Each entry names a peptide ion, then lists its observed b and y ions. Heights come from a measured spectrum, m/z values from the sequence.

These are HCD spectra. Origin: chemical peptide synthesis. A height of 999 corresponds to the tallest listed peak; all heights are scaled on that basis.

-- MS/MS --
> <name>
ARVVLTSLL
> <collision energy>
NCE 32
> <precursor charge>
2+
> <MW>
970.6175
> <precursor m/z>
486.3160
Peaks
132.102|380 [y1]
228.146|20 [b2]
245.186|170 [y2]
270.187|10 [b5++]
320.711|10 [b6++]
327.214|20 [b3]
332.218|20 [y3]
426.282|140 [b4]
539.366|170 [b5]
640.414|150 [b6]
727.446|999 [b7]
840.530|360 [b8]

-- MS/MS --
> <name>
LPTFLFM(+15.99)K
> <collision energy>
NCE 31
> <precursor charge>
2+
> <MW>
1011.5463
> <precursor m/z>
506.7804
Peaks
147.113|100 [y1]
211.144|140 [b2]
294.148|140 [y2]
312.192|40 [b3]
441.217|250 [y3]
450.238|999 [y7++]
459.260|60 [b4]
554.301|200 [y4]
701.369|390 [y5]
719.413|20 [b6]
802.417|559 [y6]
899.470|270 [y7]

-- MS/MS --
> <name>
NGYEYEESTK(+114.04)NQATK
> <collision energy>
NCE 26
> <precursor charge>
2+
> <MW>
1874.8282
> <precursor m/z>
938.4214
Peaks
147.113|120 [y1]
172.072|120 [b2]
248.160|190 [y2]
319.198|180 [y3]
335.135|539 [b3]
447.256|130 [y4]
464.178|450 [b4]
561.299|250 [y5]
706.836|190 [y11++]
756.284|120 [b6]
771.358|230 [y12++]
803.437|190 [y6]
852.889|280 [y13++]
881.400|679 [y14++]
904.485|280 [y7]
991.517|789 [y8]
1120.559|659 [y9]
1249.602|999 [y10]
1315.544|120 [b10]
1412.665|859 [y11]
1541.708|380 [y12]